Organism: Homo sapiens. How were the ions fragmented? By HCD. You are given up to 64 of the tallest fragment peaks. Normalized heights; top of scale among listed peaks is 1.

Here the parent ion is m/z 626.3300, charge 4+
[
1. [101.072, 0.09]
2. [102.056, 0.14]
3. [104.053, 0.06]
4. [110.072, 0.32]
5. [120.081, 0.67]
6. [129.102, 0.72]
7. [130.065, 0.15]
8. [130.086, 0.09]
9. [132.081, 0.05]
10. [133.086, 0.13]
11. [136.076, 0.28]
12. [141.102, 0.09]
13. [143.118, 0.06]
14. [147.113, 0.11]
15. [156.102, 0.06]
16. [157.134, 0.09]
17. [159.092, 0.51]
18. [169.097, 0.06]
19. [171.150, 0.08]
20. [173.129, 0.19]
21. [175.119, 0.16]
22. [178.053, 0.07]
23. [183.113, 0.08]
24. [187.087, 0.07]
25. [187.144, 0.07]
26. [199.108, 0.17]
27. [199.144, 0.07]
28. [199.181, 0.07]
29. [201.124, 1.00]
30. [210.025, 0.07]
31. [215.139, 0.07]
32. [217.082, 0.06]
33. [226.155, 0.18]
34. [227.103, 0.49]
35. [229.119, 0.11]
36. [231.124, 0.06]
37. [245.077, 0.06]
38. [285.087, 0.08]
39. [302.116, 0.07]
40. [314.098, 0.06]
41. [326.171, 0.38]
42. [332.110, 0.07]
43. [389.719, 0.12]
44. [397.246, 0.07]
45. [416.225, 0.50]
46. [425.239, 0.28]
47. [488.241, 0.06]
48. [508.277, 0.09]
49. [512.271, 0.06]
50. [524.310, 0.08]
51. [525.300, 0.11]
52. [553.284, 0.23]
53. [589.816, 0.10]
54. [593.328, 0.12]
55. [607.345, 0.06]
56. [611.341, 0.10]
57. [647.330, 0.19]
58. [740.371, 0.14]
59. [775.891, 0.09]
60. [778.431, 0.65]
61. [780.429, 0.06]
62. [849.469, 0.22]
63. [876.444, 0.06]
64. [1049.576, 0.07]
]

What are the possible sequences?
1) DIPEVVVSLAWDESLAPKHPGSR, probability 99%

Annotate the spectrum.
175.119 [y1], 416.225 [y4], 553.284 [y5], 778.431 [y7], 389.719 [y7(2+)], 849.469 [y8], 425.239 [y8(2+)], 1049.576 [y10], 525.300 [y10(2+)], 589.816 [y11(2+)], 647.330 [y12(2+)], 740.371 [y13(2+)], 775.891 [y14(2+)], 229.119 [b2], 326.171 [b3], 201.124 [a2], 141.102 [internal AP-28], 169.097 [internal AP], 171.150 [internal VV-28], 199.108 [internal PE-28], 199.144 [internal VV], 217.082 [internal ES], 226.155 [internal PK], 227.103 [internal PE], 245.077 [internal DE], 302.116 [internal WD], 314.098 [internal DES-18], 332.110 [internal DES], 524.310 [internal PEVVV], 611.341 [internal PEVVVS], 102.056 [imm(E)], 110.072 [imm(H)], 159.092 [imm(W)]